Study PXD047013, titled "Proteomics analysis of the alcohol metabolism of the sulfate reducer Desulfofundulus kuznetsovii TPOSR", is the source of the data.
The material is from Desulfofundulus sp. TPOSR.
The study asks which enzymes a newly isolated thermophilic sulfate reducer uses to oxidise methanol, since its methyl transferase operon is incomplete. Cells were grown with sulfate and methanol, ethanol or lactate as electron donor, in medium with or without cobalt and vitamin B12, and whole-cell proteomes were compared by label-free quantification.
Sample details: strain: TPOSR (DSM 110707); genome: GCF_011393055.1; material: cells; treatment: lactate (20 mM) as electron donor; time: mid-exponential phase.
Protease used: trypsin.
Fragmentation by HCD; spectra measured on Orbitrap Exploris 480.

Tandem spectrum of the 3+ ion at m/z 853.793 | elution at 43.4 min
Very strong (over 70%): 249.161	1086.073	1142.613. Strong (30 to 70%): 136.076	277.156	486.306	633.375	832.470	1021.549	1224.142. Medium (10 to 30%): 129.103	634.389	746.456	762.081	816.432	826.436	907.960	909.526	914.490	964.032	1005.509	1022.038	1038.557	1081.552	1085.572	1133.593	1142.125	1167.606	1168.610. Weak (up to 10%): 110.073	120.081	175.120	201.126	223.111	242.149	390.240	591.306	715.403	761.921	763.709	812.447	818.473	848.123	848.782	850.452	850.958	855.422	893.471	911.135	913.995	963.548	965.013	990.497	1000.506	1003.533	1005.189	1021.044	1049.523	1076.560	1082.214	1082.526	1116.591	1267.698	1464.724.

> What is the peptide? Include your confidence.
IYIEDVKREFVEEYIFPTLR
Reliability: high, 99%

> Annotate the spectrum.
120.081 [F immonium], 136.076 [Y immonium], 175.120 [y1], 249.161 [a2], 277.156 [b2], 390.240 [b3], 486.306 [y4], 633.375 [y5], 746.456 [y6], 848.123 [p-NH3^3+], 909.526 [y7], 913.995 [y14^2+], 914.490 [y14^2+ M+1], 1021.044 [y16^2+], 1021.549 [y8-NH3], 1038.557 [y8], 1076.560 [y17-H2O^2+], 1085.572 [y17^2+], 1086.073 [b17^2+], 1133.593 [y18-NH3^2+], 1142.125 [y18^2+], 1167.606 [y9], 1168.610 [y9 M+1]